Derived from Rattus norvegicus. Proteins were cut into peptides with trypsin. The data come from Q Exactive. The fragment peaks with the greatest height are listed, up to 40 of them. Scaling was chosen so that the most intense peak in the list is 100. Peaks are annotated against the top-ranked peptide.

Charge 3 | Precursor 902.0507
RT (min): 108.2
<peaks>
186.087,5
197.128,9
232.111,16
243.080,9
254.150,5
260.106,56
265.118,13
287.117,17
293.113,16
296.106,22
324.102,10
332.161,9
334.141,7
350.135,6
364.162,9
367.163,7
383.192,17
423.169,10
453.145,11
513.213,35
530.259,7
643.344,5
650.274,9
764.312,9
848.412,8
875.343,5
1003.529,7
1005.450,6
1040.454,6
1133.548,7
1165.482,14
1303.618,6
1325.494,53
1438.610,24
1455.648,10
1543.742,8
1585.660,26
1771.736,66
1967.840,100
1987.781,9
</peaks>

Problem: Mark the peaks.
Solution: 1967.840 [y16]; 1771.736 [y14]; 260.106 [b2]; 1325.494 [y10]; 513.213 [y4]; 1585.660 [y12]; 1438.610 [y11]; 296.106 [internal C(cam)Y-CO]; 287.117 [y2]; 383.192 [internal PVGE]; 232.111 [a2]; 293.113 [internal YE]; 1165.482 [y9]; 265.118 [internal YE-CO]; 453.145 [internal C(cam)YE]; 423.169 [b3]; 324.102 [internal C(cam)Y]; 197.128 [internal PV]; 764.312 [y6]; 650.274 [y5]; 364.162 [internal HPE]; 530.259 [internal PVGEF]; 334.141 [internal GEF]; 350.135 [internal YEG]; 1005.450 [y8]; 186.087 [internal GQ]; 254.150 [internal PVG]; 643.344 [internal PVGEFI]; 875.343 [y7-NH3]

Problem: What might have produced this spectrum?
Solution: VC(cam)YEGQPVGEFIC(cam)C(cam)LQNHPEHM
Estimated probability: 99%

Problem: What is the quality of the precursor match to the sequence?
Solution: m/z (calc) = 902.0519; error = -1.3 ppm.

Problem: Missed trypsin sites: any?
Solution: No site was missed.

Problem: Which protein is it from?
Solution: Glycerol-3-phosphate dehydrogenase [NAD(+)], cytoplasmic (Gpd1, O35077), residues 328 to 349.